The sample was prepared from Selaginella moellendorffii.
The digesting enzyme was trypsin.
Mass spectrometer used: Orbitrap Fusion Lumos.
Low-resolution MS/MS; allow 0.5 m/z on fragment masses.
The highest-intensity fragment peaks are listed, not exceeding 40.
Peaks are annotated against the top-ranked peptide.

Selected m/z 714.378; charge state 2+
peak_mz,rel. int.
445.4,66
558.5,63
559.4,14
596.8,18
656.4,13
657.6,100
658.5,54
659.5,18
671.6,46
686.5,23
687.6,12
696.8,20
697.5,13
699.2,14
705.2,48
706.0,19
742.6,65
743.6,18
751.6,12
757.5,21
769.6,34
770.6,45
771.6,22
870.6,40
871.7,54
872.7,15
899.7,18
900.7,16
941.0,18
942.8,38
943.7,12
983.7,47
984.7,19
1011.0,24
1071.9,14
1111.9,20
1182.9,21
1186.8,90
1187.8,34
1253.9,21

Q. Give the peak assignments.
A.
- y(4), 445.4
- y(5) +I, 558.5
- y(6) +L, 671.6
- y(7) +A, 742.6
- y(8) +E, 871.7
- y(9) +A, 942.8
- y(10) +E, 1071.9
- y(11) +D, 1186.8
- b(6), 686.5
- b(7) +A, 757.5
- b(8) +L, 870.6
- b(9) +I, 983.7
- b(10) +Q, 1111.9
- b(11) +A, 1182.9
- b(12) +A, 1253.9
- y(5) iso1, 559.4
- b(6) iso1, 687.6
- y(7) iso1, 743.6
- y(8) iso1, 872.7
- y(9) iso1, 943.7
- b(9) iso1, 984.7
- y(11) iso1, 1187.8

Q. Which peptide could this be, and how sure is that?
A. LQDEAEALIQAAR
How sure: firm, 99%

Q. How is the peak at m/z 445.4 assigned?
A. For m/z 445.4, the assignment is y(4): the last 4 residues (QAAR), charge 1+.

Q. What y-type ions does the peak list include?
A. y4, y5, y6, y7, y8, y9, y10 and y11.

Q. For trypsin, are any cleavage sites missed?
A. No.